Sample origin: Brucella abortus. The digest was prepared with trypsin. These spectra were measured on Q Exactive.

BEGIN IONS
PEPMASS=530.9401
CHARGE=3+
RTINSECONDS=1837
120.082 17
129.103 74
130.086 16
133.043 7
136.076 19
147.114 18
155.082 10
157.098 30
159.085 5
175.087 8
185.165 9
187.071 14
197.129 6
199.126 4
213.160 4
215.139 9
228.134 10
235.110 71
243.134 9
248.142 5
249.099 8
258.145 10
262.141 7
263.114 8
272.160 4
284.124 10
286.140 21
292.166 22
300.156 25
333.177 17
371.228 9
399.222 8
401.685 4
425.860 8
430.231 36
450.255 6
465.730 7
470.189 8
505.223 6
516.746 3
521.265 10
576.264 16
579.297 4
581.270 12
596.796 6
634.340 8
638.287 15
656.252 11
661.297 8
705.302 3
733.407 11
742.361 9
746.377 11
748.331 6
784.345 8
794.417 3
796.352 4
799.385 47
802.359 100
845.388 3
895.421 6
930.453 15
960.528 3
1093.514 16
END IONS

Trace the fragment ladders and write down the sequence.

The precursor appears at m/z 530.9401 with charge 3+; its neutral mass is 1589.798 Da.

y series, read from the C-terminus, starting from water plus a proton (19.018):
y1 147.114: +128.096 = K
y2 262.141: +115.027 = D
y3 333.177: +71.036 = A
y5 505.223: +172.046 = a gap (could be D + G, in either order)
y6 576.264: +71.041 = A
y7 705.302: +129.038 = E
y8 802.359: +97.057 = P
y9 930.453: +128.094 = K
y10 1093.514: +163.061 = Y
MH+ exceeds the last y ion by 497.29, corresponding to a gap that this step does not resolve

Start at 1.007 (a proton) and follow the b series from the N-terminus:
b? 157.098: +156.091 = a gap (could be R, or G + V, in either order)
b? 286.140: +129.042 = E
b? 399.222: +113.082 = L/I

Across the two ladders, b 399.222 to the complement of y 1093.514: 99.08 = V

These singly charged ions give only part of the sequence: [156.091]ELVYKPEA[172.046]ADK. Each L may be isoleucine.

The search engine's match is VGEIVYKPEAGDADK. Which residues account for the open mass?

- VG: calculated 156.090, observed 156.091
- GD: calculated 172.048, observed 172.046
Total: 1589.794 Da calculated, 1589.798 Da from the precursor.

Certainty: almost certain
Assignments: a2 = 129.103, y1-NH3 = 130.086, Imm-Y = 136.076, y1 = 147.114, b2 = 157.098, int(IV-CO) = 185.165, int(GE) = 187.071, int(IV) = 213.160, int(EI-CO) = 215.139, int(EI) = 243.134, a3 = 258.145, y2 = 262.141, b3 = 286.140, int(YK) = 292.166, int(GEI) = 300.156, y3 = 333.177, a4 = 371.228, b4 = 399.222, y8²⁺ = 401.685, y9²⁺ = 465.730, int(PEAGD) = 470.189, y5 = 505.223, y6 = 576.264, y11²⁺ = 596.796, y7 = 705.302, y14²⁺ = 746.377, y8-H2O = 784.345, y8 = 802.359, y9 = 930.453, y10 = 1093.514